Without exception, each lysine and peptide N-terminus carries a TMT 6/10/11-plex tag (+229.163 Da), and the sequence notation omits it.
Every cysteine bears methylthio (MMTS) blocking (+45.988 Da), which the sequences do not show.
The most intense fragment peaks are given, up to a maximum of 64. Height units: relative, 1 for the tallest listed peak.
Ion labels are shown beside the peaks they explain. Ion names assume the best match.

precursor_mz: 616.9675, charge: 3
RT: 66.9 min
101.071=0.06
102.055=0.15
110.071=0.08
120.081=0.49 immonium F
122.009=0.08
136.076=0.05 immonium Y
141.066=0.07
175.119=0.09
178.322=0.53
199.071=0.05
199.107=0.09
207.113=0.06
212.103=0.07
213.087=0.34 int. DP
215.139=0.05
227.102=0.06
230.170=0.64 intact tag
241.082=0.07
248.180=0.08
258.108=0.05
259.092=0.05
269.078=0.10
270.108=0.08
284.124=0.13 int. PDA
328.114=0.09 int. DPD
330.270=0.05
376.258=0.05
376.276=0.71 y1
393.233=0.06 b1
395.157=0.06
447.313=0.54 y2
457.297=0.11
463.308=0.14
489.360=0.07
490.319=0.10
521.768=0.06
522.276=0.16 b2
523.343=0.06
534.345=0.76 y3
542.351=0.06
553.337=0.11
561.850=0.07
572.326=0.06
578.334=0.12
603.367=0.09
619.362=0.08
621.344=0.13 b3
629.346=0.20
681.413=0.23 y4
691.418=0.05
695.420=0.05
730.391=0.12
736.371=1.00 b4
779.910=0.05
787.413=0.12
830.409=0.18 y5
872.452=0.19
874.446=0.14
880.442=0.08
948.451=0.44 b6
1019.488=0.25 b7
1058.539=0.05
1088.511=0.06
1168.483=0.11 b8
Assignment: YQ[Deamidated]VDPDACFSAK
Probability correct: 0.99
Modifications: deamidation on Q2; Precursor mass error: -1.8 ppm; Backbone bonds with an ion: 10 of 11; From protein: Non-selective voltage-gated ion channel VDAC1 (Vdac1, Q60932); Observed mass: 1847.881 Da

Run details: Source species: Mus musculus. The digest was prepared with trypsin. The instrument was Orbitrap Fusion Lumos.